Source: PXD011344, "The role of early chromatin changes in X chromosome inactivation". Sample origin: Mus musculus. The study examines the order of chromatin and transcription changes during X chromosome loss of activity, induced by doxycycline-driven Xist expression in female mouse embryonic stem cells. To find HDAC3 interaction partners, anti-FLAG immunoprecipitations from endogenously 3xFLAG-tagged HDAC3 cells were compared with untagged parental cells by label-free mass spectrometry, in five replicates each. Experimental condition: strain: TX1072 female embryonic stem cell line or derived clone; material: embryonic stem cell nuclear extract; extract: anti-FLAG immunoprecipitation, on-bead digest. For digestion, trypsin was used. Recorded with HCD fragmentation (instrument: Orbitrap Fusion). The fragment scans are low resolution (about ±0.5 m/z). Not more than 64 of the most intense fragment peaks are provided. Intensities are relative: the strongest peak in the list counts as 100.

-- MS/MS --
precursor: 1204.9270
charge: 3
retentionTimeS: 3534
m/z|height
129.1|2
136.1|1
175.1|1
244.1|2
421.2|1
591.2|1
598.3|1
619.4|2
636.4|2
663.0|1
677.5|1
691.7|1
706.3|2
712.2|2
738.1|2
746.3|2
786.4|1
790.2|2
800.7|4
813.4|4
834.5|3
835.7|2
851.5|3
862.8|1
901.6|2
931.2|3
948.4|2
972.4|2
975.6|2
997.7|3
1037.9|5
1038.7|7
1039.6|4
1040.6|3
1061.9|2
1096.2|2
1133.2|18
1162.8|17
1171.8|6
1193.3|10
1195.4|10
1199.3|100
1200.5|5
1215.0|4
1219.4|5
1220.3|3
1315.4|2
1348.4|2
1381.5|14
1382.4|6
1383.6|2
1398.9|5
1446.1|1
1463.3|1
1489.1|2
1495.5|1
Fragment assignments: 636.4 b5; 800.7 y14 2+; 813.4 y22 3+; 851.5 b7; 948.4 b8; 997.7 y9-H2O; 1038.7 y29 3+; 1133.2 y31 3+; 1193.3 b22-H2O 2+; 1219.4 y22 2+; 1381.5 y26 2+
Top hit: QSPWHSQPAGVYASSSVQDFSRPPPQLLSTSNR picked at isotope +1 (confidence 0.80)